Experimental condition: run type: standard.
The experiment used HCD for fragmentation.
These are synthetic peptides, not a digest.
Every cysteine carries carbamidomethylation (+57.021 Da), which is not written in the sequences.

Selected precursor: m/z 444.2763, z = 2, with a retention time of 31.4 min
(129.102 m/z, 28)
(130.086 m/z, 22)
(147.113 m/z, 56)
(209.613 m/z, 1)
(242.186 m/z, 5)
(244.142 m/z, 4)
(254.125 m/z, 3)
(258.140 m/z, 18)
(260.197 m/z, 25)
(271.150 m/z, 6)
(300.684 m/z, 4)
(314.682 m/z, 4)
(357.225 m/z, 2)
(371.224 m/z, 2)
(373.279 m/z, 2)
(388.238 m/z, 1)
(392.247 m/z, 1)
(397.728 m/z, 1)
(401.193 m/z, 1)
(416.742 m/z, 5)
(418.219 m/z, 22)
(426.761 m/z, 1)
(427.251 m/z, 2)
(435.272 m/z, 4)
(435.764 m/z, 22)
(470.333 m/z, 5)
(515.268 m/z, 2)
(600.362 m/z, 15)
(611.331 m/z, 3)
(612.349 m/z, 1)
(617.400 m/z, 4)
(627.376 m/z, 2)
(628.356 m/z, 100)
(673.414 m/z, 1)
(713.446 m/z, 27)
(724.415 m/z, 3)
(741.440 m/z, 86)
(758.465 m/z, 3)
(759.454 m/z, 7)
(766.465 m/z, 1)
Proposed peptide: NRFPLLK (prob. 0.98)
Modifications: none
Calculated mass: 886.5389 Da
Precursor mass error: -0.9 ppm
Residues the ladder does not order: N1-R2
Labelled peaks: y1-18 129.102; y1-17 130.086; y1 147.113; y2-18 242.186; b2-17 254.125; b4^2 258.140; y2 260.197; b2 271.150; b5^2 314.682; b6^2 371.224; y3 373.279; b3-17 401.193; b3 418.219; prec-18^2 435.272; prec-17^2 435.764; y4 470.333; b4 515.268; a5 600.362; b5-17 611.331; y5 617.400; b5 628.356; a6 713.446; b6-17 724.415; b6 741.440